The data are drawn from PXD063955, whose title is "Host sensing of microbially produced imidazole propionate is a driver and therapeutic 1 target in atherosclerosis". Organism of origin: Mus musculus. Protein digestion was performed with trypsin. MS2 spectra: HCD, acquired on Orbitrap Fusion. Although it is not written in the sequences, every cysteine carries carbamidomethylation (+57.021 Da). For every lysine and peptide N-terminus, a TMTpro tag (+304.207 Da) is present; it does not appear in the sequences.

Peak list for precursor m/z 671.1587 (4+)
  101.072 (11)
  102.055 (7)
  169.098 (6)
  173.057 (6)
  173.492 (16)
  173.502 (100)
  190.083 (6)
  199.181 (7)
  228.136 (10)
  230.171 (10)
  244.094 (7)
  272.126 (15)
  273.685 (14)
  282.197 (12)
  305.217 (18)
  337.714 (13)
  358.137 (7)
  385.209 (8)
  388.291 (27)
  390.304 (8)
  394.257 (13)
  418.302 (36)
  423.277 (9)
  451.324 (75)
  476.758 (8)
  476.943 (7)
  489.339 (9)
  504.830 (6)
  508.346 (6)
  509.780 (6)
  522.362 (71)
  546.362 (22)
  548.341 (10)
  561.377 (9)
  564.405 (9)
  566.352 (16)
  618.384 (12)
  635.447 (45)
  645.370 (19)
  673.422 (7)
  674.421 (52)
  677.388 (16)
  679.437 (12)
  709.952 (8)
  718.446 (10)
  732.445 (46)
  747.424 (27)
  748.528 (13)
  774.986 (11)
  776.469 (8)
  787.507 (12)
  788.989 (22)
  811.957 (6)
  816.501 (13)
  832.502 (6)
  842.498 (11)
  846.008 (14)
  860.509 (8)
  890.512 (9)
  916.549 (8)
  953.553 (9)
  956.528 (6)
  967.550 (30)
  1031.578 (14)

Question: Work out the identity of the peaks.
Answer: y1+ (451.324), y2+ (522.362), y3+ (635.447), y4+ (748.528), b1+ (418.302), b2+ (546.362), b3+ (674.421), b4+ (787.507), b5+ (916.549), b6+ (1031.578), b7++ (732.445), b8++ (788.989), b9++ (846.008), b11++ (967.550), a1+ (390.304), internal LN (228.136), internal NE (244.094), internal NNE (358.137), internal DK (548.341), internal EDK (677.388), imm Q (101.072), imm E (102.055), cleaved tag (305.217)

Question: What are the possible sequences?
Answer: LQQLEDKLNNELLAK - near certain

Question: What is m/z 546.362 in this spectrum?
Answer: m/z 546.362 is due to b2+, that is, the first 2 residues (LQ), charge 1+.

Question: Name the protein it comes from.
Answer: Alpha-1-antiproteinase (SERPINA1, P34955, Bos taurus), residues 282 to 296.

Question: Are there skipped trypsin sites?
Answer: 1 left uncut: after K7.